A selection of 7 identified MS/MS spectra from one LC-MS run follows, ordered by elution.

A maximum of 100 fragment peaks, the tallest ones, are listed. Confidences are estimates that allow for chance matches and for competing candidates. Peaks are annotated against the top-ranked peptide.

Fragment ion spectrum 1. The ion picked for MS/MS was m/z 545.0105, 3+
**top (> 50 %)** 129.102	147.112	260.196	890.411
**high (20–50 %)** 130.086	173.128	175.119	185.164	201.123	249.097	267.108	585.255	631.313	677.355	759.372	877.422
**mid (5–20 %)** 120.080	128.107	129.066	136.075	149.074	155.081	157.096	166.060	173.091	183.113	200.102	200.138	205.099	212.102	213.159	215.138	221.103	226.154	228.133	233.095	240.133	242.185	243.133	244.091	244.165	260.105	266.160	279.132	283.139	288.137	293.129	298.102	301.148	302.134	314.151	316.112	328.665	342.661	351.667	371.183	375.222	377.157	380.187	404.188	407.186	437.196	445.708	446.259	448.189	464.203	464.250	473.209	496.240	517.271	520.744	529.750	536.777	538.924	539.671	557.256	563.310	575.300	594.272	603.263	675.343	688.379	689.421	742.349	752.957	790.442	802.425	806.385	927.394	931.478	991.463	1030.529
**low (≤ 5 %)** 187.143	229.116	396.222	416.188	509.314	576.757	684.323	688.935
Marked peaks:
120.080 b2-H2O^2+
129.102 y1-H2O
130.086 y1-NH3
147.112 y1
226.154 y2-H2O
240.133 b2-NH3
244.165 y2
509.314 y4
688.935 y12^2+
752.957 y13^2+
Sequence: KQTALVELLKHKPK (confidence 90%)
Calculated mass: 1632.0087 Da
Mass error: +0.6 ppm
Likely co-fragmented peptide: EHQAHVENLEADIK, 3+, precursor 544.94. Ions: y2 260.196, b2 267.108, y3 375.222, y4 446.259, y5 575.300, b5 603.263, y7 802.425

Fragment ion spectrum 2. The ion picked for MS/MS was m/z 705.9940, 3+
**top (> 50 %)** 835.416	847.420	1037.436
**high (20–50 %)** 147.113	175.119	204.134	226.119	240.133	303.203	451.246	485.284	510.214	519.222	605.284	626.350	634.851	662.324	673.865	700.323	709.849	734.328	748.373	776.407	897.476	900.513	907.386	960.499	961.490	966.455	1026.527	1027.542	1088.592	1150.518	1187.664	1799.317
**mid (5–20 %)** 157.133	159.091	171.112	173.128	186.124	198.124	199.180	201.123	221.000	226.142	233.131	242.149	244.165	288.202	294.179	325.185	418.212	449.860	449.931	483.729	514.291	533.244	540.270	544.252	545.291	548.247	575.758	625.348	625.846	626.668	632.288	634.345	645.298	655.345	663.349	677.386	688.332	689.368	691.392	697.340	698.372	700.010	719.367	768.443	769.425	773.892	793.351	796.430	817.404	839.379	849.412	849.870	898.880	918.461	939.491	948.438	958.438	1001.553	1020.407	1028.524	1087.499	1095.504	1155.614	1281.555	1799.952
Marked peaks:
147.113 y1
186.124 y2-H2O
204.134 y2
303.203 y3
418.212 y8^2+
483.729 y9^2+
510.214 b8-H2O^2+
519.222 b8^2+
540.270 y10^2+
575.758 b9^2+
632.288 b10-H2O^2+
645.298 b5-NH3
662.324 b5
700.323 prec-NH3^3+
748.373 y7
793.351 b6
817.404 y8-H2O
835.416 y8
849.870 b14^2+
898.880 b15-NH3^2+
907.386 b15^2+
948.438 y9-H2O
966.455 y9
1020.407 b8-NH3
1037.436 b8
1150.518 b9
1281.555 b10
Sequence: QFRTEMEDLMSSKDDVGK (confidence 99%)
Calculated mass: 2114.9613 Da
Mass error: -0.5 ppm
Likely co-fragmented peptide: IRQQEIEEKLIEEETAR, 3+, precursor 705.37. Ions: y1 175.119, y5 605.284, y6 734.328, y7 847.420, b7 897.476, y8 960.499, y9 1088.592

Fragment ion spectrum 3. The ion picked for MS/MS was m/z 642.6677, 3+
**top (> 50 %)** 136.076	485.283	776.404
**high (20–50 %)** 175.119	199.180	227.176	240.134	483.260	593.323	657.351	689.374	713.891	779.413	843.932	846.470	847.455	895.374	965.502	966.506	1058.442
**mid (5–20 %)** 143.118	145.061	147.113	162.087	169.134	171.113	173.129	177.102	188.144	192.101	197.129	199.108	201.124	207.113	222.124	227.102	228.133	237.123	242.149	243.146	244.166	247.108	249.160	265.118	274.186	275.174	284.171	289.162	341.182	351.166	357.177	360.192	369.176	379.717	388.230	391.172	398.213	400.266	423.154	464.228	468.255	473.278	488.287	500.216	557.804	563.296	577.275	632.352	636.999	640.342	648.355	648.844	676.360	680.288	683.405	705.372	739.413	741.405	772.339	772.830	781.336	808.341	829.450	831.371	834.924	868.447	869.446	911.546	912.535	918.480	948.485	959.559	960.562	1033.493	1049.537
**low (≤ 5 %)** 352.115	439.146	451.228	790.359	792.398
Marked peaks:
175.119 y1
222.124 b2-H2O
240.134 b2
274.186 y2
341.182 a3
351.166 b3-H2O
357.177 internal-QLD
369.176 b3
379.717 y6^2+
473.278 y4
500.216 b4
557.804 y9^2+
593.323 y10^2+
648.844 y11-NH3^2+
657.351 y11^2+
705.372 y12-NH3^2+
713.891 y12^2+
741.405 y6-NH3
779.413 y13^2+
834.924 y14-H2O^2+
843.932 y14^2+
Sequence: [-17.0265]-QKEMLQAQLDREAQVR (confidence 99%)
Calculated mass: 1924.9789 Da
Mass error: +1.2 ppm
Likely co-fragmented peptide: ILYSQCGDVMR, 2+, precursor 642.81. Ions: b2 227.176, y5 577.275, y6 680.288, y7 808.341, y8 895.374, y9 1058.442

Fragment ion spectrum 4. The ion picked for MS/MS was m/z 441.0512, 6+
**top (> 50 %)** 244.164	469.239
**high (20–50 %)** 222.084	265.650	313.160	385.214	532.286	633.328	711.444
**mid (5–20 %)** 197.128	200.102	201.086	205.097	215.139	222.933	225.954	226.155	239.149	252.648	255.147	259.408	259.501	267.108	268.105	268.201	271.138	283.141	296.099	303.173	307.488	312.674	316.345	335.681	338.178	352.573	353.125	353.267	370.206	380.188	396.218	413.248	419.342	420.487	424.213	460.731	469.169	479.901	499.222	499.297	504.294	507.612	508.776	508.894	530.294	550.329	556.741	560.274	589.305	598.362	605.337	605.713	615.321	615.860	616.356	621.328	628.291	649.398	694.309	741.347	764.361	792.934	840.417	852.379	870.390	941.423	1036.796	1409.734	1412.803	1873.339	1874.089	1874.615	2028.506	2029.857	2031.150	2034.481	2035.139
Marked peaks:
226.155 y2-H2O
239.149 b2-NH3
244.164 y2
312.674 y5^2+
313.160 y8^3+
380.188 internal-IEH
385.214 b3
460.731 y8-NH3^2+
469.239 y8^2+
499.222 internal-HFVD
532.286 b4
605.337 a5
615.321 b5-H2O
633.328 b5
694.309 internal-PSEKDH
764.361 b6
840.417 y7
Sequence: VREFTMAEIEHFVDPSEKDHPK (confidence 90%)
Calculated mass: 2640.2642 Da
Mass error: -0.3 ppm

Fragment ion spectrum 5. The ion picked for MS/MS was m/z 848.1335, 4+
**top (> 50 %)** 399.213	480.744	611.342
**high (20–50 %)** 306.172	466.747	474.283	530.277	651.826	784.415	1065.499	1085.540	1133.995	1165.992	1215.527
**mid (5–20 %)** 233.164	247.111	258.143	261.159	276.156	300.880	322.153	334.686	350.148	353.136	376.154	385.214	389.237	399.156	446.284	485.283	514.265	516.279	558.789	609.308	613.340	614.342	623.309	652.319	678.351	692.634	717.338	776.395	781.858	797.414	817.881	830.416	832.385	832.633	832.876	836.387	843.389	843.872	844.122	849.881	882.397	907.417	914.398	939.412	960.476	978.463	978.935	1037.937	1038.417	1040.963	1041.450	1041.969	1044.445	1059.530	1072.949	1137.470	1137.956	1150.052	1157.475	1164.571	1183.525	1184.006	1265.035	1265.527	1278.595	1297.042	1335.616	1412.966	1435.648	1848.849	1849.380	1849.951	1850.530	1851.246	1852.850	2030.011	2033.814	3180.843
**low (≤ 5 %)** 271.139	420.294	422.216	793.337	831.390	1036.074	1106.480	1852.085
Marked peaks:
258.143 y2-H2O
276.156 y2
306.172 b5^2+
322.153 internal-WY-CO
350.148 internal-WY
389.237 y3
399.213 b6^2+
446.284 a4
474.283 b4
480.744 b7^2+
530.277 b8^2+
558.789 b9^2+
611.342 b5
623.309 b10^2+
651.826 b11^2+
678.351 y6
717.338 b12^2+
781.858 b13^2+
797.414 b6
817.881 y15-CH4SO^2+
843.872 prec-NH3^4+
844.122 prec-NH3^4+ 13C
849.881 y15^2+
914.398 y16^2+
939.412 b16^2+
960.476 b7
978.935 y17^2+
1044.445 y18^2+
1072.949 y19^2+
1133.995 y21-CH4SO^2+
1137.470 y20^2+
1157.475 y21-NH3^2+
1165.992 y21^2+
1183.525 y22-CH4SO^2+
1215.527 y22^2+
1278.595 y11
1297.042 y23^2+
Sequence: RAFVHWYVGEGMEEGEFSEAREDM[+15.9949]AALEK (confidence 99%)
Calculated mass: 3388.5129 Da
Mass error: -2.4 ppm

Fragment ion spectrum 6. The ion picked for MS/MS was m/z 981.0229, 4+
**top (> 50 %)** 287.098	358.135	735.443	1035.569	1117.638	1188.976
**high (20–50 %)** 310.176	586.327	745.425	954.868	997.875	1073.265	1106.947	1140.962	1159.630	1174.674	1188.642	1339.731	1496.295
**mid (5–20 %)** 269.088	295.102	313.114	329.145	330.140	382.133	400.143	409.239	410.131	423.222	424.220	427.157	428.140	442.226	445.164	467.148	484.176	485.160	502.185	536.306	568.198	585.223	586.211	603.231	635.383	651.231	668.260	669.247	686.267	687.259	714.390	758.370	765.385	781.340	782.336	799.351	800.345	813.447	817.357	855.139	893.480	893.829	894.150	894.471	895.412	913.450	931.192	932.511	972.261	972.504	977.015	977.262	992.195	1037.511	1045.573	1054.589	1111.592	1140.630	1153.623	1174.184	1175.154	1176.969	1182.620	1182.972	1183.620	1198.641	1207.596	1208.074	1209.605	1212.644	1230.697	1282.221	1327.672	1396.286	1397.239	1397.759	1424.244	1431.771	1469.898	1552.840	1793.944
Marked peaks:
269.088 b3-H2O
287.098 b3
310.176 y2
330.140 a4
358.135 b4
409.239 y3
423.222 y7-NH3^2+
427.157 b5-H2O
428.140 b5-NH3
442.226 internal-PTDK
445.164 b5
484.176 b6-H2O
485.160 b6-NH3
502.185 b6
585.223 b7-H2O
586.211 b7-NH3
603.231 b7
686.267 b8-H2O
687.259 b8-NH3
735.443 y12^2+
745.425 y19^3+
799.351 b9-H2O
800.345 b9-NH3
817.357 b9
855.139 y22^3+
893.480 y23^3+
931.192 y24^3+
954.868 y25^3+
997.875 y26^3+
1035.569 y27^3+
1073.265 y28^3+
1106.947 y29^3+
1117.638 y19^2+
1140.630 y30^3+
1140.962 y30^3+ 13C
1159.630 y31^3+
1174.184 y20^2+
1188.642 y32^3+
1188.976 y32^3+ 13C
1230.697 y21^2+
1282.221 y22^2+
1339.731 y23^2+
1396.286 y24^2+
1431.771 y25^2+
1469.898 y12
1496.295 y26^2+
1552.840 y27^2+
Sequence: DGNASGTTLLEALDCILPPTRPTDKPLRLPLQDVYK (confidence 99%)
Calculated mass: 3920.0717 Da
Mass error: -2.4 ppm

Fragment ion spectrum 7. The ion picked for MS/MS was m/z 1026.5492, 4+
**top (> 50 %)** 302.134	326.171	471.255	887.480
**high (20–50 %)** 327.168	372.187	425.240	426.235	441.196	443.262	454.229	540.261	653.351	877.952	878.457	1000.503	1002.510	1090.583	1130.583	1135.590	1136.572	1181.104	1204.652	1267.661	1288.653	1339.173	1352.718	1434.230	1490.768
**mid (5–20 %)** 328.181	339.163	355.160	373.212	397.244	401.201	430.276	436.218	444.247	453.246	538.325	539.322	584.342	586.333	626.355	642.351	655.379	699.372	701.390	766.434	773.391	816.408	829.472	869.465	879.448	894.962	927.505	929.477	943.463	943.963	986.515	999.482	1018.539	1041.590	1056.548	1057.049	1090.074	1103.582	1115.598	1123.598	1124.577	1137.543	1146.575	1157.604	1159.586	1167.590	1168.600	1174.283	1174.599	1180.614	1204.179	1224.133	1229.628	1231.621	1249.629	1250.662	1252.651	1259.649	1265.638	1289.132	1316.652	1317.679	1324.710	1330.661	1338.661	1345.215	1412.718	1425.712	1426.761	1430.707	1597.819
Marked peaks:
326.171 internal-IDP
355.160 b4-NH3
372.187 b4
425.240 internal-VIDP
441.196 internal-DPLD
443.262 a5
444.247 y8^2+
453.246 b5-H2O
454.229 b5-NH3
471.255 b5
538.325 internal-PLDVI
584.342 b6
699.372 b7
701.390 internal-PLDVIY
773.391 y7-NH3
869.465 y8-H2O
887.480 y8
1002.510 y9
1018.539 y18^2+
1103.582 y20^2+
1115.598 y10
1123.598 b11
1135.590 y31^3+
1167.590 y21^2+
1224.133 b23^2+
1229.628 y11
1267.661 y23^2+
1316.652 y12
1352.718 y25^2+
1412.718 y13-H2O
1425.712 y26-NH3^2+
1430.707 y13
1434.230 y26^2+
1490.768 y27^2+
1597.819 y29^2+
Sequence: SLGNVIDPLDVIYGISLQGLHNQLLNSNLDPSEVEKAK (confidence 99%)
Calculated mass: 4102.1586 Da
Mass error: +2.2 ppm

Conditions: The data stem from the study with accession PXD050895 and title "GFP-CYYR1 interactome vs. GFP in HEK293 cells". Material from Homo sapiens was analysed. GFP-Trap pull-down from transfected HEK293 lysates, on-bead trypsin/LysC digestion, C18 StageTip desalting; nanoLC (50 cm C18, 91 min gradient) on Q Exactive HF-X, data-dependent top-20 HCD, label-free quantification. Experimental condition: strain: HEK293; material: cell lysate; extract: GFP-Trap affinity pull-down. For digestion, trypsin was used. Spectra were acquired by HCD fragmentation; the instrument was Q Exactive HF-X.